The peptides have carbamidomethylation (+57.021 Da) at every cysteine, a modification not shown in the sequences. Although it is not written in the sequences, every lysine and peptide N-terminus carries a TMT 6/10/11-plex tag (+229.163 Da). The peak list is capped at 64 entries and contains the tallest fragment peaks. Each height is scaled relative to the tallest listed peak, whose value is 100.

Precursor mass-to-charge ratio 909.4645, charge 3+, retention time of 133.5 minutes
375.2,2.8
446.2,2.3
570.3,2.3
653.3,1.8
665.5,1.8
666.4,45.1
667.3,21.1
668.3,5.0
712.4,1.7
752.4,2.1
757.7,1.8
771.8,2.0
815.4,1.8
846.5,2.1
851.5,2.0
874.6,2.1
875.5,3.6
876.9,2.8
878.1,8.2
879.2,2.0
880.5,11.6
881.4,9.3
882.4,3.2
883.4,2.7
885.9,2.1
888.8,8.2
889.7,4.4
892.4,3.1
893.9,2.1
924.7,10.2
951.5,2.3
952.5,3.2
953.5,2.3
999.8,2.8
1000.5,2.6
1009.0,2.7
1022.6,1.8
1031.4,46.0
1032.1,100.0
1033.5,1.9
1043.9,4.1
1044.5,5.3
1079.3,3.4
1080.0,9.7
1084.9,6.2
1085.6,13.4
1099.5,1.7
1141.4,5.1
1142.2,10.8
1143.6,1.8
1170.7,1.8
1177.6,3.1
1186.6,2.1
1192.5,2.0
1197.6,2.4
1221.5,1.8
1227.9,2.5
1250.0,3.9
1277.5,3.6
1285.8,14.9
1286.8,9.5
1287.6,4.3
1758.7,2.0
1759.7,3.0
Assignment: GTYDFRPFPACSFAPAAAPQAVR - high
Theoretical neutral mass: 2725.3638 Da
Mass error: +2.9 ppm
Share of listed intensity explained: 34%
Cleavages seen: 5 of 22
Species: Homo sapiens
Measured neutral mass: 2725.372 Da
Residues whose order the peaks leave open: G1-D4, F5-F13, P15-A16, P19-R23
Fragment assignments: 570.3 -> y5, 712.4 -> y7, 880.5 -> y9, 1031.4 -> y19^2, 666.4 -> b4, 888.8 -> b13^2, 1079.3 -> b18^2, 952.5 -> b6-17, 1080.0 -> y20-18^2 or y20-17^2, 667.3 -> b4 13C, 953.5 -> b6-17 13C

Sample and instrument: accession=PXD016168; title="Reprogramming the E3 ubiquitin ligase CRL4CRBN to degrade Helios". The sample was prepared from Homo sapiens. Experimental condition: run type: fraction series; strain: Jurkat; material: cells; health: T-cell acute lymphoblastic leukemia cell line; time: 4 hours; tmt channels: vehicle (DMSO) x3, ALV1 1 µM, ALV2 1 µM; fraction: 3. Proteins were proteolysed with trypsin. Mass spectrometer: Orbitrap Fusion Lumos. Fragmentation method: CID. Fragments were measured at unit resolution, so match them within 0.5 m/z.